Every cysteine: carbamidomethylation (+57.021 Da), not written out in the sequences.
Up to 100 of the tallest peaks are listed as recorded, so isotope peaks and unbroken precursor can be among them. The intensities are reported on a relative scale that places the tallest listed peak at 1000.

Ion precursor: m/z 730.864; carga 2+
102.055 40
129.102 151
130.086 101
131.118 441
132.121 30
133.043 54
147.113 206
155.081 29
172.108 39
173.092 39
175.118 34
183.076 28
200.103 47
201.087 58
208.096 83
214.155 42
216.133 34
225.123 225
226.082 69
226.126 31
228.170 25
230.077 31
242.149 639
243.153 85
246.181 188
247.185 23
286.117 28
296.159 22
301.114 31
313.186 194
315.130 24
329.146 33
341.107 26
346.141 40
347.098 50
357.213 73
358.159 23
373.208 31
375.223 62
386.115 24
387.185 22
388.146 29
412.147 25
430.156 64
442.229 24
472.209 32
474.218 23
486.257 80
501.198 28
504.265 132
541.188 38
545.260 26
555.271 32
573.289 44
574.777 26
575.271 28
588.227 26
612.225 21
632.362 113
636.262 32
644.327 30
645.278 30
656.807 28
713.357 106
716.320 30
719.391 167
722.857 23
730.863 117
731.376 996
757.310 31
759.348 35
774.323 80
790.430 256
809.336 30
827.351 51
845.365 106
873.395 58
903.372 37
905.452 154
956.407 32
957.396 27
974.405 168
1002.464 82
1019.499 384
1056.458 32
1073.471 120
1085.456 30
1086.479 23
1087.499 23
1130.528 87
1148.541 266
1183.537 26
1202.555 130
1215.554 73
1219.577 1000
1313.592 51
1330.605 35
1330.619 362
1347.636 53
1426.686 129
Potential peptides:
* LQAENDASKEEVK 0.99
Mods: none; Elemental formula: C60H101N17O25; Calculated monoisotopic mass: 1459.7155 Da; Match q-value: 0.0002; Residues the ladder does not order: none
Fragment annotation: 1219.577: y11, 242.149: b2, 1019.499: y9, 1330.619: y12-NH3, 1148.541: y10, 790.430: y7, 225.123: b2-NH3, 147.113: y1, 313.186: b3, 246.181: y2, 719.391: y6, 905.452: y8, 129.102: y1-H2O, 504.265: y4, 1202.555: y11-NH3, 730.863: p^2+, 632.362: y5, 130.086: y1-NH3, 1130.528: y10-H2O, 243.153: b2 13C, 1002.464: y9-NH3, 486.257: y4-H2O, 1215.554: b11, 357.213: y3-H2O, 430.156: int. AEND, 375.223: y3, 201.087: int. AE, 1347.636: y12, 200.103: int. QA, 214.155: a2, 102.055: imm E, 173.092: int. AE-CO, 172.108: int. QA-CO, 216.133: int. SK, 329.146: int. QAE, 301.114: int. NDA, 230.077: int. ND, 226.126: b2-NH3 13C, 388.146: int. NDAS, 183.076: int. AE-H2O, 574.777: y10^2+, 228.170: y2-H2O, 315.130: int. AEN, 442.229: b4, 358.159: int. EEV, 474.218: int. SKEE, 247.185: y2 13C, 296.159: b3-NH3, 387.185: int. KEE

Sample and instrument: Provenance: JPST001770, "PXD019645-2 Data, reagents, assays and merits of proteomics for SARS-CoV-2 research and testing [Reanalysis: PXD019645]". The study provides deep-scale proteomes of cell lines used in SARS-CoV-2 research (Calu-3, Caco-2, ACE2-transfected A549 and Vero E6) and follows proteome changes in Vero E6 cells on viral infection. It also builds spectral libraries for DIA and PRM assays of SARS-CoV-2 proteins. For digestion, trypsin was used. The instrument used was Orbitrap Fusion Lumos.